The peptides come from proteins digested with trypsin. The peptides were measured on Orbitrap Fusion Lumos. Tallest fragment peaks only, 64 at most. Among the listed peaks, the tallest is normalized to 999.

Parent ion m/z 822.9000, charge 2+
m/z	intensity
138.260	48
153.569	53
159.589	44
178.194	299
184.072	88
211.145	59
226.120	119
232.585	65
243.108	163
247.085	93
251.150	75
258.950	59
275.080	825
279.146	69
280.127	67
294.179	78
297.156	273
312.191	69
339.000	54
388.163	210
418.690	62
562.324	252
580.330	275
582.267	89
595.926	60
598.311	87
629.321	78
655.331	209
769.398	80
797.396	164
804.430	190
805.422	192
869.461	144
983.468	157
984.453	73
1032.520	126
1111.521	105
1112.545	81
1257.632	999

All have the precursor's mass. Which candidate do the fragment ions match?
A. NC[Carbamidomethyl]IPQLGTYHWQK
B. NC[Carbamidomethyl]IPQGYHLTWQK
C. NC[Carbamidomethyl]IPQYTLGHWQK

C fits best. b and y ions with a match: 6 for A, 5 for B and 8 for C.

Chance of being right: 99%
Identified fragments: 211.145 [internal IP], 226.120 [internal PQ], 247.085 [a2], 275.080 [b2], 388.163 [b3], 598.311 [y4], 629.321 [y10^2], 655.331 [y5], 869.461 [y7], 1032.520 [y8], 1257.632 [y10]